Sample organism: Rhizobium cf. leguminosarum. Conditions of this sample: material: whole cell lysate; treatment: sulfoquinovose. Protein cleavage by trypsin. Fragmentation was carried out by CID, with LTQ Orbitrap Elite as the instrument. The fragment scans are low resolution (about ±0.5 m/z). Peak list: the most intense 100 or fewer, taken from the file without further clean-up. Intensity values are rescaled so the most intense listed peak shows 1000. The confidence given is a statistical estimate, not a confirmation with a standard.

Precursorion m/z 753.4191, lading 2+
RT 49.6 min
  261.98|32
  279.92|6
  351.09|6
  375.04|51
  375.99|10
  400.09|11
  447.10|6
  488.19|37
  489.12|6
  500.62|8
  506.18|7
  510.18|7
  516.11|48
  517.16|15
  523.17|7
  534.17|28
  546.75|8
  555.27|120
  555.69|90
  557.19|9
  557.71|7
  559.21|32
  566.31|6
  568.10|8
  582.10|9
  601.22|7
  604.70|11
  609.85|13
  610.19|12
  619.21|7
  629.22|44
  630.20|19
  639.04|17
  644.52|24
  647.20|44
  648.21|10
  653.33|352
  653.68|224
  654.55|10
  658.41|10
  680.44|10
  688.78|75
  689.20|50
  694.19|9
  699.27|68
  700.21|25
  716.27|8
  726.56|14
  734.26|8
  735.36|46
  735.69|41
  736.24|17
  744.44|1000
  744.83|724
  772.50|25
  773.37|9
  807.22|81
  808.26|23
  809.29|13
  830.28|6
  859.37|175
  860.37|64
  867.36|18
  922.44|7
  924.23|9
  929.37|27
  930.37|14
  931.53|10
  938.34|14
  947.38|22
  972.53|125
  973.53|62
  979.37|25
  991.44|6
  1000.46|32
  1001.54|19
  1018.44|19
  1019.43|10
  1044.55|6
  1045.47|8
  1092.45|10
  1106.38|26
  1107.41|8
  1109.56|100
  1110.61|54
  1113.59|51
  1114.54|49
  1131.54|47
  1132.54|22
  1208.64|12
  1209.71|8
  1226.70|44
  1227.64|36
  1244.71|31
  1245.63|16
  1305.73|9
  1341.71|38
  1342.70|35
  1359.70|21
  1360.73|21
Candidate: EAPVHLSNVAIIDK - confident, 99%
PTMs: none
Molecular formula: C67H112N18O21
Matched intensity: 58%
Cleavages seen: 10 of 13
Precursor neutral mass: 1504.824 Da
Residues the ladder does not order: P3-V4, N8-V9, D13-K14
Assigned peaks: 261.98 -> y2 | 375.04 -> y3 | 488.19 -> y4 | 559.21 -> y5 | 772.50 -> y7 | 859.37 -> y8 | 972.53 -> y9 | 1109.56 -> y10 | 555.27 -> y10^2 | 653.33 -> y12^2 | 688.78 -> y13^2 | 534.17 -> b5 | 647.20 -> b6 | 947.38 -> b9 | 1131.54 -> b11 | 1244.71 -> b12 | 516.11 -> b5-H2O | 629.22 -> b6-H2O | 929.37 -> b9-H2O | 1000.46 -> b10-H2O | 1113.59 -> b11-H2O | 1226.70 -> b12-H2O | 1341.71 -> b13-H2O | 744.44 -> precursor-H2O^2 | 375.99 -> y3+i | 489.12 -> y4+i | 517.16 -> b5-H2O+i | 630.20 -> b6-H2O+i | 648.21 -> b6+i | 773.37 -> y7+i | 860.37 -> y8+i | 973.53 -> y9+i | 1001.54 -> b10-H2O+i | 1110.61 -> y10+i | 1132.54 -> b11+i | 1245.63 -> b12+i